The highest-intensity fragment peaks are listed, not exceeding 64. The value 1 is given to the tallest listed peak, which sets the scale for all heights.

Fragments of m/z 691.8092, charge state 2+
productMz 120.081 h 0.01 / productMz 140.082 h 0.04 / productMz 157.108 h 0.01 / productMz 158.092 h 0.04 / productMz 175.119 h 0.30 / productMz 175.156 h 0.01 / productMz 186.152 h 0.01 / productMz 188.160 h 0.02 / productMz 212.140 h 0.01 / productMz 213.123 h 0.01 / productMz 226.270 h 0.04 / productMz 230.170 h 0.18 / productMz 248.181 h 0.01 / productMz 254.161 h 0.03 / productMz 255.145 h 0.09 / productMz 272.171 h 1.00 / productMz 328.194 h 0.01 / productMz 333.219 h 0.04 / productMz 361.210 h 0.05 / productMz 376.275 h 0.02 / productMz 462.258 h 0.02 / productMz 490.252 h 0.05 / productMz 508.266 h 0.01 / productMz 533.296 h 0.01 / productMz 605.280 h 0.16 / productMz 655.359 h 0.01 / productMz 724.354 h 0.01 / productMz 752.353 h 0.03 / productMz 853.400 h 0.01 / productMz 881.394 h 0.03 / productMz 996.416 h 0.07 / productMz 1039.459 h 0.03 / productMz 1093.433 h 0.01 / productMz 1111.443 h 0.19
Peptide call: [TMT6plex]-MEDFEDDPR - firm, 99%
Calculated monoisotopic mass: 1381.6023 Da
Error: +1.1 ppm
Protein: WD repeat-containing protein 13 (WDR13, Q9H1Z4)
Taxon: Homo sapiens
Precursor neutral mass: 1381.604 Da
Residues whose order the peaks leave open: none
Explained peaks:
mz,ion
175.12,y1
272.17,y2
361.21,b1
490.25,b2
605.28,b3
752.35,b4
881.39,b5
996.42,b6
1111.44,b7
157.11,y1-H2O
158.09,y1-NH3
254.16,y2-H2O
255.15,y2-NH3
1093.43,b7-H2O
333.22,a1
462.26,a2
724.35,a4
853.40,a5
120.08,F immonium
230.17,cleaved tag

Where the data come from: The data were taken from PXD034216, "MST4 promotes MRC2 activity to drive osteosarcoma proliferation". The sample was taken from Homo sapiens. The sample: strain: SaOS-2; material: osteosarcoma cells; tmt mix: MST4 overexpression and empty vector control, three replicates each. Peptides were generated by digestion with trypsin. Instrument and fragmentation method: Orbitrap Fusion, HCD.